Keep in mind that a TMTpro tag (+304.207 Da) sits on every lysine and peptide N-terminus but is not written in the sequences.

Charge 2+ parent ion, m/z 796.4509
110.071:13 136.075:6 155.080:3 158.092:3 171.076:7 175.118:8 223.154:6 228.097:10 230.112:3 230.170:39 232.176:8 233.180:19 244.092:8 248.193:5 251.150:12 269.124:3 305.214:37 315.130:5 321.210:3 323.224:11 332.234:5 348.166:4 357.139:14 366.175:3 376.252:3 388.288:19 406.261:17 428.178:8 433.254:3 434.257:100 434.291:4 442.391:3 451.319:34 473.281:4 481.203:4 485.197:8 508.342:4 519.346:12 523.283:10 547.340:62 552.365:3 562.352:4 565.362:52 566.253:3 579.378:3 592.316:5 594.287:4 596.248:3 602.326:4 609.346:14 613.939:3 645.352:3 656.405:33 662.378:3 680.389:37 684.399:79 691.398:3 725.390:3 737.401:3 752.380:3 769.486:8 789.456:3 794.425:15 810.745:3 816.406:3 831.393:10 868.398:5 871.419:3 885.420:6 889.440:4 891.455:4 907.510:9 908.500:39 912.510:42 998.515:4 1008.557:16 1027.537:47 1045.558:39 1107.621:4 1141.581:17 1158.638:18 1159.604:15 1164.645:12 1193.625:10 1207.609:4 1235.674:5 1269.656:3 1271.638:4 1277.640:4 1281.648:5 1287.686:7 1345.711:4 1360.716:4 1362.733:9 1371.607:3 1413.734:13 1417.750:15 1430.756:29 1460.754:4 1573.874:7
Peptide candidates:
  ELHLDN[+0.9840]NK | high, 98%
Mods: deamidation on N6
Monoisotopic mass: 1590.8863 Da
Error: +0.6 ppm
Matched intensity: 58%
Bond coverage: 6 of 7
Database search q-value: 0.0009
Order not shown by the fragments: L4-D5
Fragment matches: Imm-H = 110.071, internal LH-CO = 223.154, internal LH = 251.150, cleaved tag = 305.214, internal HLD = 366.175, a1 = 406.261, b1 = 434.257, y1-NH3 = 434.291, y1 = 451.319, internal HLDN[+0.9840] = 481.203, a2 = 519.346, y6(2+) = 523.283, b2 = 547.340, y2 = 565.362, a3 = 656.405, y3-H2O = 662.378, y3 = 680.389, b3 = 684.399, y5 = 908.500, b5 = 912.510, b6 = 1027.537, y6 = 1045.558, b7 = 1141.581, y7 = 1158.638

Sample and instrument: The sample under study is from Mus musculus. Conditions of this sample: strain: C57BL/6J; genotype: wild type; mixed in run: ages 6, 15, 24 and 30 months. Proteins were subjected to digestion with trypsin. Data were collected on Orbitrap Fusion Lumos.